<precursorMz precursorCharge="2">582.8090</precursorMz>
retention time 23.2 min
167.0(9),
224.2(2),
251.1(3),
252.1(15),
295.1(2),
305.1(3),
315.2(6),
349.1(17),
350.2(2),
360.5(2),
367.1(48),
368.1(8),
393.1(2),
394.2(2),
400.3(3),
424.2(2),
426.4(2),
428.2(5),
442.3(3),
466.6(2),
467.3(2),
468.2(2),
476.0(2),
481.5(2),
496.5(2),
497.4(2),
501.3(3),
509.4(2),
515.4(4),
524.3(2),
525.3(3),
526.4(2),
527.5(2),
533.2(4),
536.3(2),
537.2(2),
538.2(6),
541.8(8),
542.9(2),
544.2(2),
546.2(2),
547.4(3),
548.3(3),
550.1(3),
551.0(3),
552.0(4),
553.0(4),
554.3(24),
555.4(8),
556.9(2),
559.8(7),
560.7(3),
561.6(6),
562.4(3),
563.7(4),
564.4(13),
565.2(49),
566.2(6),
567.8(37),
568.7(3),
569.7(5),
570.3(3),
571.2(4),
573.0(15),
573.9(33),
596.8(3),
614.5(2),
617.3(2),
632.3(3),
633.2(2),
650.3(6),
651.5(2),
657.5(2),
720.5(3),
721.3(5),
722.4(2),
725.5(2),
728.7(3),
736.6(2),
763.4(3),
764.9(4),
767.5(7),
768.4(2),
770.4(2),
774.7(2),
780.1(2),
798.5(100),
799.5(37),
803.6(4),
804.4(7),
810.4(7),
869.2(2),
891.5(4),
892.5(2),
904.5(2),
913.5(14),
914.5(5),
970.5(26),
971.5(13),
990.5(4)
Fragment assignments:
515.4: y4
798.5: y7
913.5: y8
970.5: y9
252.1: b2
367.1: b3
650.3: b6
763.4: b7
891.5: b8
990.5: b9
349.1: b3-H2O
533.2: b5-H2O
632.3: b6-H2O
167.0: a1
573.9: precursor-H2O^2+
350.2: b3-H2O isotope
368.1: b3 isotope
651.5: b6 isotope
799.5: y7 isotope
892.5: b8 isotope
914.5: y8 isotope
971.5: y9 isotope
Putative IDs:
1) H[Carbamidomethyl]GDPSVLQVR [75%]
2) [Carbamidomethyl]-HGDPSVLQVR [15%]
Measured neutral mass: 1163.603 Da

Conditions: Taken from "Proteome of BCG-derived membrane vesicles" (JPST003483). Species sampled: Mycobacterium tuberculosis variant bovis BCG. Proteins were digested with trypsin. Acquisition was done on LTQ Orbitrap Velos Pro. Low-resolution MS/MS; allow 0.5 m/z on fragment masses.